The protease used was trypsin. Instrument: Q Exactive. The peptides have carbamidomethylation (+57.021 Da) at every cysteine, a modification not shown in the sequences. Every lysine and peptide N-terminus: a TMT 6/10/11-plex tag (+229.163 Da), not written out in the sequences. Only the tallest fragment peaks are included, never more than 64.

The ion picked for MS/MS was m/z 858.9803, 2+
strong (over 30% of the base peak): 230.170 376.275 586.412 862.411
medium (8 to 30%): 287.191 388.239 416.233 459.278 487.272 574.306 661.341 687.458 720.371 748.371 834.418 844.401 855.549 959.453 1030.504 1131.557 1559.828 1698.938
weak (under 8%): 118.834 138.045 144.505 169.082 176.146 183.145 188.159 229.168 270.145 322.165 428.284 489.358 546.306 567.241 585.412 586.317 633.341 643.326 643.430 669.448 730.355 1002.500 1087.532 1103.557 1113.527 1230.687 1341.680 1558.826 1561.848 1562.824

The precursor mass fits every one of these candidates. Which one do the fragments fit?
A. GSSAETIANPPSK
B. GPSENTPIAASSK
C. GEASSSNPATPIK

C (GEASSSNPATPIK).

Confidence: very strong, 99%
Annotation: 586.412 [y3] | 230.170 [tag ion] | 376.275 [y1] | 862.411 [b7] | 416.233 [b2] | 855.549 [y6] | 1030.504 [b9] | 1131.557 [b10] | 487.272 [b3] | 687.458 [y4] | 748.371 [b6] | 574.306 [b4] | 834.418 [a7] | 661.341 [b5] | 388.239 [a2] | 844.401 [b7-H2O] | 720.371 [a6] | 959.453 [b8] | 459.278 [a3] | 287.191 [b1] | 489.358 [y2] | 1103.557 [a10] | 1113.527 [b10-H2O] | 1002.500 [a9] | 730.355 [b6-H2O] | 1341.680 [b12] | 546.306 [a4] | 1230.687 [y10] | 270.145 [internal PAT] | 669.448 [y4-H2O] | 633.341 [a5] | 643.326 [b5-H2O] | 428.284 [y6++]